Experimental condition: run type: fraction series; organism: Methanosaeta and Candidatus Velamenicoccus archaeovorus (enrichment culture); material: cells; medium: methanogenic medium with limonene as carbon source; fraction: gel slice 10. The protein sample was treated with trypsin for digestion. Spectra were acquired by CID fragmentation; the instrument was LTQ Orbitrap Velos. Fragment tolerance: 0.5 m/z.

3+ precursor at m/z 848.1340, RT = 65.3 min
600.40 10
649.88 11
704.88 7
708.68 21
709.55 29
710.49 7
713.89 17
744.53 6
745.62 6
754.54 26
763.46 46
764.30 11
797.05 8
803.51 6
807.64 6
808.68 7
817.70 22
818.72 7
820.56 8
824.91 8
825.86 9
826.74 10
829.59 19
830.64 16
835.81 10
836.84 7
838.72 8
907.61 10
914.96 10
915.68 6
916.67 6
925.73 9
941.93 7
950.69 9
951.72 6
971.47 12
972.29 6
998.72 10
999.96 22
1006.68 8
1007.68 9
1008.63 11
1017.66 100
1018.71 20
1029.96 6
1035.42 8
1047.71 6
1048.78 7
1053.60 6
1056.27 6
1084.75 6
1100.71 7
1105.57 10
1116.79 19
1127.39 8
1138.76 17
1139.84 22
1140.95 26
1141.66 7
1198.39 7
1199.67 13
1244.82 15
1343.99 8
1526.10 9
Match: SGTKPATLESGAVVQVPLFIDVGTR
Reliability: 99%
Mods: none; Calculated mass: 2541.3803 Da; Precursor mass error: -0.0 ppm; Intensity explained: 45%; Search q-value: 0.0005; Stretches of unproven order: S1-T7, L8-E9, S10-A12, P17-L18, F19-I20, G23-R25
Interpreted peaks: 600.40 b13 2+; 649.88 b14 2+; 713.89 b15 2+; 754.54 b16-H2O 2+; 763.46 b16 2+; 807.64 y7; 820.56 y16-H2O 2+; 829.59 y16 2+; 950.69 y18 2+; 998.72 b20 2+; 1017.66 y9; 1018.71 y9 13C; 1056.27 b21 2+; 1100.71 b12; 1105.57 b22 2+; 1116.79 y10; 1199.67 b13 or y23 2+; 1244.82 y11; 1343.99 y12; 1526.10 b16